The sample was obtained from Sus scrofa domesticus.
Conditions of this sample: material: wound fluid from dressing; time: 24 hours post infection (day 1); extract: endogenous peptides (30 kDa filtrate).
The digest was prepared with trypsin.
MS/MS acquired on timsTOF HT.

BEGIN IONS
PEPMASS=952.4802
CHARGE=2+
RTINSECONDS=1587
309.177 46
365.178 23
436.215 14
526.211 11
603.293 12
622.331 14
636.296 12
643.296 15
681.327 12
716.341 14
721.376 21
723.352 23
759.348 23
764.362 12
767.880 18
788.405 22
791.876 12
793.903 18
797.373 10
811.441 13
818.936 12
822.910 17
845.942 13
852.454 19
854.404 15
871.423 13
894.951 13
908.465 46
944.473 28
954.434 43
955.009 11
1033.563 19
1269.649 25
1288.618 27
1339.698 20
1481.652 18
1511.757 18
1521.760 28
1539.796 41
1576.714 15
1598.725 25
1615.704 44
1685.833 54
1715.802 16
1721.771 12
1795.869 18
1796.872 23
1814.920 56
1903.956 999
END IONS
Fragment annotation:
y3 +FQA: 365.178
y4 +A: 436.215
y6 +AE: 636.296
y7 +Q: 764.362
y9 +RL: 1033.563
b8: 871.423
b12: 1339.698
b14 +EA: 1539.796
b16 +FQ: 1814.920
b5-NH3: 526.211
b8-NH3: 854.404
b14-H2O: 1521.760
b16-H2O: 1796.872
precursor: 1903.956
Leading candidate: VEEQGSQLRLQAEAFQA
Match probability: 0.85
Other candidates: none of these [0.15]
Molecular formula: C81H130N24O29 | Precursor mass error: +1.2 ppm | Intensity explained: 63% | Bond coverage: 7 of 16 | Peptide ends: one end was not made by the enzyme | Residues whose order the peaks leave open: V1-L8, R9-L10, F15-Q16